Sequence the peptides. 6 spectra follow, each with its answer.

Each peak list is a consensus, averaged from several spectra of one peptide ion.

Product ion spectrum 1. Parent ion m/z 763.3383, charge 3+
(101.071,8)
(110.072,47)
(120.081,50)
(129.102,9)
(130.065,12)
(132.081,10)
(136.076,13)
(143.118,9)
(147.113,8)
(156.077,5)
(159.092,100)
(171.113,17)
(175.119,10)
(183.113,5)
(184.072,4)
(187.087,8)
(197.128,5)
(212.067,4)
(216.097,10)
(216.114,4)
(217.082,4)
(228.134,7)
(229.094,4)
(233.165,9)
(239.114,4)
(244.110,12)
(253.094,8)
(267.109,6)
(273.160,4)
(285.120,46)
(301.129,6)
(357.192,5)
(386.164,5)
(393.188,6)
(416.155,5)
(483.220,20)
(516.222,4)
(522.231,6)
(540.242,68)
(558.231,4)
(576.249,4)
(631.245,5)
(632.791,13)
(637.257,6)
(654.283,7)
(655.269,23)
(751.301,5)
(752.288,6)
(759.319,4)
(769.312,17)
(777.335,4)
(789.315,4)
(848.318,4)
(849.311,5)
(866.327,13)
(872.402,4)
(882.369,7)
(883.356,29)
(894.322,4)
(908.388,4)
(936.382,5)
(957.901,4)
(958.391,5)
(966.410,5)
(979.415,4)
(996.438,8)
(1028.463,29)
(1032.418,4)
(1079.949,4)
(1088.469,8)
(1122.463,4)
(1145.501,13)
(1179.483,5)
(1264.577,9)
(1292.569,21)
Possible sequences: {"LGWSQYHDTGFINNN[Deamidated]GPTHE": "good, 90%", "LGWSQYHDTGFINN[Deamidated]NGPTHE": "speculative, 5%"}
The fragments leave the site open.
Fragment assignments (first sequence): y2 = 285.120; y3 = 386.164; y4 = 483.220; y5 = 540.242; y6 = 655.269; y7 = 769.312; y8 = 883.356; y9 = 996.438; y14²⁺ = 777.335; y17²⁺ = 966.410; b2 = 171.113; b3 = 357.192; b7 = 872.402; b10 = 1145.501; b11 = 1292.569; y2-H2O = 267.109; y5-H2O = 522.231; y6-H2O = 637.257; y7-H2O = 751.301; y7-NH3 = 752.288; y8-NH3 = 866.327; y9-NH3 = 979.415; y17-NH3²⁺ = 957.901; a2 = 143.118; a11 = 1264.577; internal-SQ = 216.097; internal-GW-CO = 216.114; internal-DT = 217.082; internal-IN = 228.134; internal-NN = 229.094; internal-TH = 239.114; internal-GW = 244.110; internal-HD = 253.094; internal-YH = 301.129; internal-GPTH = 393.188; internal-YHD = 416.155; internal-SQYH = 516.222; immonium Q = 101.071; immonium H = 110.072; immonium F = 120.081; immonium Y = 136.076; immonium W = 159.092; y17-NH3²⁺ M+1 = 958.391

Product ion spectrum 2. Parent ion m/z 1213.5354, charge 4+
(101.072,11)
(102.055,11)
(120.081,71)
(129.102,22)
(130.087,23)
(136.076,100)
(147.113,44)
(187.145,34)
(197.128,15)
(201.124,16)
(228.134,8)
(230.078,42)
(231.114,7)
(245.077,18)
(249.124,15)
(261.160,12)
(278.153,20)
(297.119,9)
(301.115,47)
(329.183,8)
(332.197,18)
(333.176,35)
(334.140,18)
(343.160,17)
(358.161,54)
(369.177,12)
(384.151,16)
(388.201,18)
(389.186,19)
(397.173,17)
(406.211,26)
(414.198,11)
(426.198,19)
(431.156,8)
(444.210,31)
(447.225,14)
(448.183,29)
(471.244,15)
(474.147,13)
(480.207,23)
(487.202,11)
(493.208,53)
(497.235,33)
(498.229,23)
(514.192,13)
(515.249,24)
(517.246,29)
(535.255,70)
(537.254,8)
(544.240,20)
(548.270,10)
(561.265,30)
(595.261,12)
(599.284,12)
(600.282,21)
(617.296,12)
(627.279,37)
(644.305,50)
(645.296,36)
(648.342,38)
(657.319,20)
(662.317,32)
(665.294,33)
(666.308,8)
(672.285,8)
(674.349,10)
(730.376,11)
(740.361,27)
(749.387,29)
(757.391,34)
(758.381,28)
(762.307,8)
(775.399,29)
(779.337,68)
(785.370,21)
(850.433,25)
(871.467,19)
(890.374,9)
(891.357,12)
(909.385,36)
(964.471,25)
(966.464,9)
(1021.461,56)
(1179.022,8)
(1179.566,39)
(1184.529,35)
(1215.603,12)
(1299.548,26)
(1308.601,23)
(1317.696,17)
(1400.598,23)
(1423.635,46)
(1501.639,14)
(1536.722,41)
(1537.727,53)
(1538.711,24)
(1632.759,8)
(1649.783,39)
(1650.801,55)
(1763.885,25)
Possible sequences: {"LDELEGQPIGHFNGTC[Carbamidomethyl]IDDQDITIDNYEFTTDYLENATC[Carbamidomethyl]GEK": "good, 90%"}
Fragment assignments: y1 = 147.113; y3 = 333.176; y4 = 493.208; y6 = 665.294; y7 = 779.337; y9 = 1021.461; y10 = 1184.529; y11 = 1299.548; y12 = 1400.598; y13 = 1501.639; b3 = 358.161; b4 = 471.244; b5 = 600.282; b6 = 657.319; b7 = 785.370; y1-H2O = 129.102; y1-NH3 = 130.087; y7-NH3 = 762.307; y8-H2O = 890.374; y8-NH3 = 891.357; a2 = 201.124; internal-IDN = 343.160; internal-TIDN = 444.210; internal-DDQD = 474.147; internal-DELE = 487.202; immonium Q = 101.072; immonium E = 102.055; immonium F = 120.081; immonium Y = 136.076; y6 M+1 = 666.308

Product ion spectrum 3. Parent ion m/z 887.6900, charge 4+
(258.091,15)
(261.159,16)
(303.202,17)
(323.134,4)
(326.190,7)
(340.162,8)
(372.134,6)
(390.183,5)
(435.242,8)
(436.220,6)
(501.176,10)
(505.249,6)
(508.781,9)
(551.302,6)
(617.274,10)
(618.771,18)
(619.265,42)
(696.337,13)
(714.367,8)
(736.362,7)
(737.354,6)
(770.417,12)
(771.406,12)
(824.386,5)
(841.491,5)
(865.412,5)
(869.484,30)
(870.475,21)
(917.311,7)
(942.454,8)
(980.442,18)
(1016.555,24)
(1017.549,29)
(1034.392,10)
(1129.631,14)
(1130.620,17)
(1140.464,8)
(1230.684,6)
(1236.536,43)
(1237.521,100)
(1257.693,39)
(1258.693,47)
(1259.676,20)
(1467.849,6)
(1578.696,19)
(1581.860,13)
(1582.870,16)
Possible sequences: {"LIRDSGQVFLQPLNPQYPMIPC[Carbamidomethyl]N[Deamidated]ESC[Carbamidomethyl]SVVGK": "good, 90%"}
Fragment assignments: y3 = 303.202; y7 = 736.362; y8 = 865.412; y9 = 980.442; y10 = 1140.464; y11 = 1237.521; y11²⁺ = 619.265; y14 = 1578.696; b7 = 770.417; b8 = 869.484; b8²⁺ = 435.242; b9 = 1016.555; b9²⁺ = 508.781; b10 = 1129.631; b11 = 1257.693; b13 = 1467.849; b14 = 1581.860; a8 = 841.491; internal-PC[Carbamidomethyl] = 258.091; internal-FL = 261.159; internal-NPQ = 340.162; internal-YPMI = 505.249; internal-PQYPM = 617.274; y7 M+1 = 737.354; b8 M+1 = 870.475; b9 M+1 = 1017.549; b10 M+1 = 1130.620; b11 M+1 = 1258.693; b11 M+2 = 1259.676; b14 M+1 = 1582.870

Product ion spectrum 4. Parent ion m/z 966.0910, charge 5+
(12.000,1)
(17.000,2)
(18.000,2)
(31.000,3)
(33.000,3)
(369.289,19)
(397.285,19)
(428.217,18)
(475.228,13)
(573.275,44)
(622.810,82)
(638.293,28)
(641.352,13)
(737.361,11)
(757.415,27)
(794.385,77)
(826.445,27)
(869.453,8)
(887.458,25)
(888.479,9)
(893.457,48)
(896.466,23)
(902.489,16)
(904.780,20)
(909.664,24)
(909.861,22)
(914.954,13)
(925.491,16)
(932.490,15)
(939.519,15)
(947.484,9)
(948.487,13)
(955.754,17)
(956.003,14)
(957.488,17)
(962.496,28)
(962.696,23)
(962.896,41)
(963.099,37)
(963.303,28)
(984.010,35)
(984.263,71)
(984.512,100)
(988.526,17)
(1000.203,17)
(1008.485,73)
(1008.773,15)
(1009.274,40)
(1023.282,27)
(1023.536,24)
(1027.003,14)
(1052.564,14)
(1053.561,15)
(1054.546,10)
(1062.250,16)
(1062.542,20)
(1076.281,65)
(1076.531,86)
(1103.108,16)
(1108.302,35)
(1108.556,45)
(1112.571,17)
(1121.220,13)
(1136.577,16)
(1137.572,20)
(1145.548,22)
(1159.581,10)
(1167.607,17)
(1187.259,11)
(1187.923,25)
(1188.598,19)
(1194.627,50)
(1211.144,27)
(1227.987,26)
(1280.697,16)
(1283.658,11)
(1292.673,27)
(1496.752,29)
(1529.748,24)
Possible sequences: {"LGILKGDVDELIAQN[Deamidated]AHRPFFMHGLSHWLGLDVHDVGVYGQDR": "good, 90%"}
Fragment assignments: y4 = 475.228; y5 = 638.293; y6 = 737.361; y7 = 794.385; y8 = 893.457; y9 = 1008.485; y10 = 1145.548; y10²⁺ = 573.275; y11²⁺ = 622.810; y14 = 1529.748; y16²⁺ = 914.954; y18²⁺ = 1027.003; y29³⁺ = 1121.220; b4 = 397.285; b16²⁺ = 826.445; b25³⁺ = 925.491; b27³⁺ = 1000.203; b33³⁺ = 1227.987; b10-NH3 = 1023.536; a4 = 369.289; precursor-H2O⁵⁺ = 962.496; precursor-NH3⁵⁺ = 962.696; internal-IAQN[Deamidated] = 428.217; precursor-NH3⁵⁺ M+1 = 962.896; precursor-NH3⁵⁺ M+2 = 963.099; precursor-NH3⁵⁺ M+3 = 963.303

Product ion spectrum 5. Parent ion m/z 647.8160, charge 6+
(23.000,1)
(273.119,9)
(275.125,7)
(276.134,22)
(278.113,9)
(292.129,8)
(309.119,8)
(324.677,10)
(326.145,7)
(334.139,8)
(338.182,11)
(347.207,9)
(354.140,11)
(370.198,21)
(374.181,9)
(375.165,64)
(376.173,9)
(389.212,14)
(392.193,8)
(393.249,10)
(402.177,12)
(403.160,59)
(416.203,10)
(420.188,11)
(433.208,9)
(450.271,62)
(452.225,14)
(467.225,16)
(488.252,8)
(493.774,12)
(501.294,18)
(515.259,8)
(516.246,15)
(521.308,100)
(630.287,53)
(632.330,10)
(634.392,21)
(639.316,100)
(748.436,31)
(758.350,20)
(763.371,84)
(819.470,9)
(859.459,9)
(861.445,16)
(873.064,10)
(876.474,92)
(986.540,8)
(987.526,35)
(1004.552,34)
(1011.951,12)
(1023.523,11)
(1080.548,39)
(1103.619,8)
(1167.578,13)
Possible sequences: {"LHHIMLDIHHAC[Carbamidomethyl]VEHGGEGEQTNYVQGANIAGFVK": "good, 90%"}
Fragment assignments: y3 = 393.249; y4 = 450.271; y5 = 521.308; y6 = 634.392; y7 = 748.436; y8 = 819.470; y10 = 1004.552; y11 = 1103.619; b4 = 501.294; b5 = 632.330; b20³⁺ = 758.350; y9-NH3 = 859.459; y10-NH3 = 987.526; b3-H2O = 370.198; internal-HH = 275.125; internal-AGF = 276.134; internal-NY = 278.113; internal-IAGF = 389.212

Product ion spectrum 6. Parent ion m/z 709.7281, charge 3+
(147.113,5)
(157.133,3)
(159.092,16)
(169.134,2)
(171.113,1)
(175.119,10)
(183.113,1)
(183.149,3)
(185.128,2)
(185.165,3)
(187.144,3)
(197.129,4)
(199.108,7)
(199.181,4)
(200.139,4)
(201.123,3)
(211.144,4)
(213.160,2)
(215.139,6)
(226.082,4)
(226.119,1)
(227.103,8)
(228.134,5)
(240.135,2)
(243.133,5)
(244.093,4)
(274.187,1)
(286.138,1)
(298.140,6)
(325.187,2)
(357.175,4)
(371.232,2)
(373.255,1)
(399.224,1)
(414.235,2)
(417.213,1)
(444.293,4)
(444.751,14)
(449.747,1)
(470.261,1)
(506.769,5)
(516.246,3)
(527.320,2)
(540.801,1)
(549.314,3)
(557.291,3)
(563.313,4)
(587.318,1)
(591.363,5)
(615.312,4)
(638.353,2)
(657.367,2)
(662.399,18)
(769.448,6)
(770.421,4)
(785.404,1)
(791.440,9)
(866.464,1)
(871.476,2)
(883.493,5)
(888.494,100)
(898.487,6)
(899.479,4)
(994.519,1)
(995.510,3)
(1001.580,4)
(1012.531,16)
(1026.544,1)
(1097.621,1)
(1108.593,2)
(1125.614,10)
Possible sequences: {"LEKGEVLEN[Deamidated]LIPEAFAVVR": "firm, 99%"}
Fragment assignments: y1 = 175.119; y2 = 274.187; y3 = 373.255; y4 = 444.293; y5 = 591.363; y6 = 662.399; y7 = 791.440; y8 = 888.494; y8²⁺ = 444.751; y9 = 1001.580; b2 = 243.133; b3 = 371.232; b5 = 557.291; b7 = 769.448; b8 = 898.487; b8²⁺ = 449.747; b6-H2O = 638.353; b9-H2O = 995.510; b10-H2O = 1108.593; a2 = 215.139; internal-AV = 171.113; internal-IP-CO = 183.149; internal-VL-CO = 185.165; internal-PE-CO = 199.108; internal-IP = 211.144; internal-VL = 213.160; internal-PE = 227.103; internal-GEV = 286.138; internal-PEA = 298.140; internal-GEVL = 399.224; internal-KGEV = 414.235; internal-PEAFA = 516.246; internal-PEAFAV = 615.312; b8 M+1 = 899.479

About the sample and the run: The sample material stems from Escherichia coli. The technique used to fragment the peptides was HCD.